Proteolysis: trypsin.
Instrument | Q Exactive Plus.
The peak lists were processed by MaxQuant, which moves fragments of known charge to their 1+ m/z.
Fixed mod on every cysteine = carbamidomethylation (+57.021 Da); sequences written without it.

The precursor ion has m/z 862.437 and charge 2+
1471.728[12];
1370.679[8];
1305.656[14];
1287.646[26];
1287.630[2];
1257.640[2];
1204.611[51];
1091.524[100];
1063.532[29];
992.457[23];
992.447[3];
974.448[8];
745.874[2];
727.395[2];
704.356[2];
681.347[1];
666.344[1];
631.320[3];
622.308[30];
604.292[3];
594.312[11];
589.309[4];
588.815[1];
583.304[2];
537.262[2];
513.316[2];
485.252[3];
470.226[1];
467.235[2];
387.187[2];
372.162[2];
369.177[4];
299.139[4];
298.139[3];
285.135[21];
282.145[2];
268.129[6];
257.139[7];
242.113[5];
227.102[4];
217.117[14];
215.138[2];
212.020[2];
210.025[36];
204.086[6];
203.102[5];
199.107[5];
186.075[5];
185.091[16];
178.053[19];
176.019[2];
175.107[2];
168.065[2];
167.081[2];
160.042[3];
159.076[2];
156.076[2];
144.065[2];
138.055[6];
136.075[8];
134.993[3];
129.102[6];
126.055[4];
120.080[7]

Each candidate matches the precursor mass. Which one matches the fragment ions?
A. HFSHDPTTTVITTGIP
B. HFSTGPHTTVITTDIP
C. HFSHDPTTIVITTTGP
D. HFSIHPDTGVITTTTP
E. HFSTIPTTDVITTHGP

Candidate D. Series b and y, matched ions: 2 for A, 2 for B, 3 for C, 9 for D and 2 for E.

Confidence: very strong
Labelled peaks:
F immonium: 120.080
TG internal: 159.076
TT-CO internal: 175.107
TT-H2O internal: 185.091
y2-H2O: 199.107
TT internal: 203.102
IT internal: 215.138
y2: 217.117
a2: 257.139
b2: 285.135
b3: 372.162
b4-H2O: 467.235
PDTGV internal: 470.226
b4: 485.252
b10-H2O 2+: 537.262
PDTGVI internal: 583.304
a5: 594.312
b5-H2O: 604.292
b5: 622.308
b9-H2O: 974.448
b9: 992.457
a10: 1063.532
b10: 1091.524
b11: 1204.611
b12-H2O: 1287.646
b12: 1305.656